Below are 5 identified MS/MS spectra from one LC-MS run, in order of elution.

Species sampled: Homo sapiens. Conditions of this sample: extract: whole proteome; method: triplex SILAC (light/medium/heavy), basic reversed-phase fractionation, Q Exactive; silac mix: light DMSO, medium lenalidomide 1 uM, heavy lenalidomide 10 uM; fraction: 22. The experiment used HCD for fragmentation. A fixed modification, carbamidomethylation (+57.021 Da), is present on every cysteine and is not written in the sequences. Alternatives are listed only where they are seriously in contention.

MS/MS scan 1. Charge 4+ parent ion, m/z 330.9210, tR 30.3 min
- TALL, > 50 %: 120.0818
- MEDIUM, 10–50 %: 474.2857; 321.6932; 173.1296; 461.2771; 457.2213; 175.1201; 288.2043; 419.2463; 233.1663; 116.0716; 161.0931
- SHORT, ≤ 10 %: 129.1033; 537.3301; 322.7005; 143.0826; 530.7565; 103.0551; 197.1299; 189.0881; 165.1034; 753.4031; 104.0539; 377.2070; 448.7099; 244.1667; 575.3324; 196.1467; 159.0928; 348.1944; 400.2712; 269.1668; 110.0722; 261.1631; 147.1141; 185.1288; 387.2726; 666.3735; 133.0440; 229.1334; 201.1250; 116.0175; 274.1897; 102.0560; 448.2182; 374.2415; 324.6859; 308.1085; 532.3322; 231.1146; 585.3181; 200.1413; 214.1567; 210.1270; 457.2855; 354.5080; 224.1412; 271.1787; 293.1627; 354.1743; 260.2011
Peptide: FLFCSEHRPK
Est. probability: 99%
Runners-up: -
Labelled peaks: immonium E (102.0560); immonium H (110.0722); immonium F (120.0818); y1-H2O (129.1033); immonium C(cam) (133.0440); y1 (147.1141); a2 (233.1663); y2 (244.1667); b2 (261.1631); y4^2 (269.1668); internal FC (308.1085); y5-H2O^2 (324.6859); y8^3 (354.1743); y8^3+i (354.5080); y6^2 (377.2070); y3 (400.2712); y7-H2O^2 (448.2182); y7-NH3^2 (448.7099); y7^2 (457.2213); y8^2 (530.7565); y4 (537.3301); y5 (666.3735); y6 (753.4031)

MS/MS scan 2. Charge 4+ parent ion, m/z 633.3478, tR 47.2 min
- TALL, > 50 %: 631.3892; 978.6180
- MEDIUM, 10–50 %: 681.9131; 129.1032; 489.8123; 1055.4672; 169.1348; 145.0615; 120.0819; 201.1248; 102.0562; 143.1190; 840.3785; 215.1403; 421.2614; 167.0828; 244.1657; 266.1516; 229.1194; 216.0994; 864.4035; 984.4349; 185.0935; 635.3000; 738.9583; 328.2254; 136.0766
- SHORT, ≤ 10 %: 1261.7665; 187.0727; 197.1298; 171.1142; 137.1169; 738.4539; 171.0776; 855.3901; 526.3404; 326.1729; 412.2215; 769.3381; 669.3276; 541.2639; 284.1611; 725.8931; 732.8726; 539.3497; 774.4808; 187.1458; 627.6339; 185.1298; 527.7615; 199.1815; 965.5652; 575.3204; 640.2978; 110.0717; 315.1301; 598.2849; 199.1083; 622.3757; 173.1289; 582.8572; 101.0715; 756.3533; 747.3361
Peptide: SGAPVEGAGEEALTPSVPINKGPKPK
Est. probability: 99%
Runners-up: -
Labelled peaks: immonium E (102.0562); y1-H2O (129.1032); b2 (145.0615); internal PS-H2O (167.0828); internal PV-CO (169.1348); internal TP-CO (171.1142); internal PS (185.0935); internal AL (185.1298); internal EG (187.0727); internal LT-CO (187.1458); internal PV (197.1298); internal TP (199.1083); internal VE-CO (201.1248); internal LT (215.1403); b3 (216.0994); internal VE (229.1194); y2 (244.1657); internal PSV-H2O (266.1516); internal PSV (284.1611); internal EGAG (315.1301); internal PVE (326.1729); b5 (412.2215); y12^3 (421.2614); y9^2 (489.8123); y5 (526.3404); y10^2 (539.3497); b6 (541.2639); y11^2 (582.8572); b7 (598.2849); y12-H2O^2 (622.3757); y12^2 (631.3892); b8 (669.3276); y13^2 (681.9131); y14^2 (738.4539); y14^2+i (738.9583); b10 (855.3901); y9 (978.6180); b11 (984.4349); b12 (1055.4672); y12 (1261.7665)

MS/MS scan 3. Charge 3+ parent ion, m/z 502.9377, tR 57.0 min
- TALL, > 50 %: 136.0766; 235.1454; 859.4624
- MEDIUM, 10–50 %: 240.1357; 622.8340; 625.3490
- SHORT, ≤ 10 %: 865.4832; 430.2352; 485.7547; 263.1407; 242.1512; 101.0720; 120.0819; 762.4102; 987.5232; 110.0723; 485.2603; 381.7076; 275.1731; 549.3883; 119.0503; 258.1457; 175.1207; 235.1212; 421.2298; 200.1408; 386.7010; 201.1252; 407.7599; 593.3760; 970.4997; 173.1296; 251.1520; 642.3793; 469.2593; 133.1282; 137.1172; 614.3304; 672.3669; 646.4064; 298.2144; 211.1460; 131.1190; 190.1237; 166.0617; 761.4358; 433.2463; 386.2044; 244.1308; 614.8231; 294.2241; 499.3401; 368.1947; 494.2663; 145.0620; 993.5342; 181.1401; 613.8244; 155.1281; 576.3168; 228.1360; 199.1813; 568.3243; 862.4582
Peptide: YVGSIQPHGVFFR
Est. probability: 99%
Runners-up: -
Labelled peaks: immonium Q (101.0720); immonium H (110.0723); immonium F (120.0819); immonium Y (136.0766); internal GS (145.0620); internal SI-CO (173.1296); y1 (175.1207); internal SI (201.1252); internal PH (235.1212); a2 (235.1454); internal GSI-H2O (240.1357); internal IQ (242.1512); internal VGS (244.1308); internal GSI (258.1457); b2 (263.1407); y6^2 (381.7076); internal GSIQ (386.2044); y7^2 (430.2352); y3 (469.2593); y8-NH3^2 (485.7547); y8^2 (494.2663); y4 (568.3243); y11-H2O^2 (613.8244); y11^2 (622.8340); y5 (625.3490); y12^2 (672.3669); y6 (762.4102); y7 (859.4624); y8-NH3 (970.4997); y8 (987.5232)

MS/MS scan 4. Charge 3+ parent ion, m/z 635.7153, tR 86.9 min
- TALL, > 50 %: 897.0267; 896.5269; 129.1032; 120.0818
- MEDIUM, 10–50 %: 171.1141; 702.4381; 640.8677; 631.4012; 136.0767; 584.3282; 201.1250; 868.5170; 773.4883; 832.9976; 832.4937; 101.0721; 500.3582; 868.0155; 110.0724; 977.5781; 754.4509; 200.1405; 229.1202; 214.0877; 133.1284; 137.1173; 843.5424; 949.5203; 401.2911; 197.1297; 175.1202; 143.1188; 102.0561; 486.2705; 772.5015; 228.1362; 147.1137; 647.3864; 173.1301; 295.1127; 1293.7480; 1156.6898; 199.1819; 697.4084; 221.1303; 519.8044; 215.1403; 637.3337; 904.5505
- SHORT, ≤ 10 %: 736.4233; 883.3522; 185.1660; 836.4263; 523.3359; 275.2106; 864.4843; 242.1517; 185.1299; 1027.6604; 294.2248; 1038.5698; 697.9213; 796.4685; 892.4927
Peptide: IGAGVTLHEALAAAELLKK
Est. probability: 99%
Runners-up: -
Labelled peaks: immonium E (102.0561); immonium H (110.0724); y1-H2O (129.1032); a2 (143.1188); y1 (147.1137); b2 (171.1141); internal AGV (228.1362); b3 (242.1517); y2 (275.2106); y12^2 (647.3864); y14^2 (754.4509); y7 (772.5015); y16^2 (832.4937); y16^2+i (832.9976); y8 (843.5424); y17^2 (868.0155); y17^2+i (868.5170); y18^2 (896.5269); y18^2+i (897.0267); b10 (949.5203); y10 (1027.6604); y11 (1156.6898); y12 (1293.7480)

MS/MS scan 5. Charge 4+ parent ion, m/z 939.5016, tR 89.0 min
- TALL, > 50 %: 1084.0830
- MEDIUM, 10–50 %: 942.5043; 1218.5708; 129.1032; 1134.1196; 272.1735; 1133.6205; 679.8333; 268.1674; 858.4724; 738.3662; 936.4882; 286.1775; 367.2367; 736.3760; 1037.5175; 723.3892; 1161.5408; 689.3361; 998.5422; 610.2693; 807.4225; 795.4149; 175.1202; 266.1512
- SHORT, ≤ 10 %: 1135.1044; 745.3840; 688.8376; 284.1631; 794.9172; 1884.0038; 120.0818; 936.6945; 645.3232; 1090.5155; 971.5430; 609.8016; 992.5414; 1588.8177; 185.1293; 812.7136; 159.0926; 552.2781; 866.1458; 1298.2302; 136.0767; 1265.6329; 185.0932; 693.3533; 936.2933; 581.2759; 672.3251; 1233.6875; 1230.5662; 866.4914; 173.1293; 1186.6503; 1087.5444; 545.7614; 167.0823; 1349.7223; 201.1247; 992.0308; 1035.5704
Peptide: KPPSCPAPGPTGAASIVPSVPGMALDLSQIPTKELDR
Est. probability: 90%
Runners-up: -
Labelled peaks: internal PS-H2O (167.0823); internal SI-CO (173.1293); y1 (175.1202); internal PS (185.0932); internal AL (185.1293); internal SI (201.1247); internal PAP (266.1512); internal VPS (284.1631); b13^2 (609.8016); internal PPSCPA (610.2693); b14^2 (645.3232); b15-H2O^2 (679.8333); b15^2 (688.8376); b15^2+i (689.3361); b16-H2O^2 (736.3760); b7 (738.3662); b16^2 (745.3840); b17^2 (794.9172); b17^2+i (795.4149); y7 (858.4724); b20^2 (936.4882); y17^2 (942.5043); y8 (971.5430); y18^2 (992.0308); y18^2+i (992.5414); y19^2 (1035.5704); y20^2 (1084.0830); y21^2 (1133.6205); y21^2+i (1134.1196); y10 (1186.6503); y23^2 (1233.6875); b17 (1588.8177); y17 (1884.0038)